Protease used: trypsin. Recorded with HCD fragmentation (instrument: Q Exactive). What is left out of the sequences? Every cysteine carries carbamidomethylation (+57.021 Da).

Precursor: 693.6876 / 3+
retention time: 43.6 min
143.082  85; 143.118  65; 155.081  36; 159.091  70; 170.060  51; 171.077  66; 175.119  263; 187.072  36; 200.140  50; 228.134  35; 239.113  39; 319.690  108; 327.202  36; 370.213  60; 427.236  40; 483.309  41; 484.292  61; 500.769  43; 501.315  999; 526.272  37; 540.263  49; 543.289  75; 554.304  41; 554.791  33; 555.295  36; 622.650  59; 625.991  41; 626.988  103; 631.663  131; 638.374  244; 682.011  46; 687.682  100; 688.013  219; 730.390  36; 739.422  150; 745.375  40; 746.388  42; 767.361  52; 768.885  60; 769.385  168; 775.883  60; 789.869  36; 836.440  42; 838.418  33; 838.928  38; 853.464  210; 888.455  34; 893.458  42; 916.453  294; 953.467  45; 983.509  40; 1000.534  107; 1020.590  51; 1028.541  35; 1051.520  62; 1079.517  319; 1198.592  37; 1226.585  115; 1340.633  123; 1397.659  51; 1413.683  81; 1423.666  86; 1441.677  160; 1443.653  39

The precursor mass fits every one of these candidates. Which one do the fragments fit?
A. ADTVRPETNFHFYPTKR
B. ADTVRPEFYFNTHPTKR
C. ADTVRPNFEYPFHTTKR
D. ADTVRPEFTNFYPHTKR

Candidate B: ADTVRPEFYFNTHPTKR.

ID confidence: 0.99
Assignments: 175.119 [y1+]; 187.072 [b2+]; 239.113 [int TH]; 319.690 [y5++]; 327.202 [int PTK]; 370.213 [y6++]; 427.236 [y7++]; 483.309 [y4-H2O+]; 484.292 [y4-NH3+]; 500.769 [y8++]; 501.315 [y4+]; 540.263 [b9++]; 543.289 [b5+]; 631.663 [y15+++]; 638.374 [y5+]; 687.682 [prec-H2O+++]; 688.013 [prec-NH3+++]; 739.422 [y6+]; 768.885 [y12++]; 769.385 [b7+]; 789.869 [b13++]; 836.440 [y7-NH3+]; 838.418 [y13-NH3++]; 838.928 [y13-NH3++ 13C]; 853.464 [y7+]; 888.455 [a8+]; 916.453 [b8+]; 983.509 [y8-NH3+]; 1000.534 [y8+]; 1051.520 [a9+]; 1079.517 [b9+]; 1198.592 [a10+]; 1226.585 [b10+]; 1340.633 [b11+]; 1413.683 [a12+]; 1423.666 [b12-H2O+]; 1441.677 [b12+]